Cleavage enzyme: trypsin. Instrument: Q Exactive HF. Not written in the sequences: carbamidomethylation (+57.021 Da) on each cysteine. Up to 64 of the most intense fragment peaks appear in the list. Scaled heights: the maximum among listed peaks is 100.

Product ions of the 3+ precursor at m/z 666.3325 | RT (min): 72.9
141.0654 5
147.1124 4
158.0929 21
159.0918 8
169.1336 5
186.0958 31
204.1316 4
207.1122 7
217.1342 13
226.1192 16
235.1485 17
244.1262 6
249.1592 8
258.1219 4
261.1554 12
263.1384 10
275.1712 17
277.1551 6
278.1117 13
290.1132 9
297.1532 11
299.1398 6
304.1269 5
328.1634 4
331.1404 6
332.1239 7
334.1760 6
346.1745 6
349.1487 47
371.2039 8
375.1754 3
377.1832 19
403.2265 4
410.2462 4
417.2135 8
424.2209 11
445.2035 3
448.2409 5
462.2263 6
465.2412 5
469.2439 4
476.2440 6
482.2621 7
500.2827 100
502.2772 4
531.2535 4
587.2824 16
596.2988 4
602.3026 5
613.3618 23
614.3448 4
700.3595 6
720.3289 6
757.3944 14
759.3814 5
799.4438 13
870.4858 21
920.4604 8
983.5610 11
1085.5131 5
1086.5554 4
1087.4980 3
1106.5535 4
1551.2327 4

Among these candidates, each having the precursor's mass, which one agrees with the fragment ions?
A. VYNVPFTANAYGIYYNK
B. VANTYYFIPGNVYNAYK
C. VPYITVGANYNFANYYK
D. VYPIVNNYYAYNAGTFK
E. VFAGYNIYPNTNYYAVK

A (VYNVPFTANAYGIYYNK). The number of matched b and y ions is 10 for A, 2 for B, 2 for C, 2 for D and 2 for E.

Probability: 99%
Assignments:
377.18 b3
235.15 a2
587.28 y4
757.39 y6
261.16 y2
424.22 y3
263.14 b2
920.46 y7
476.24 b4
700.36 y5
244.13 y2-NH3
147.11 y1
Likely interfering peptide: NAYLAWLPQAGK (2+), giving y3 275.17, b3 349.15, y4 403.23, y5 500.28, y6 613.36, y7 799.44, y8 870.49, y9 983.56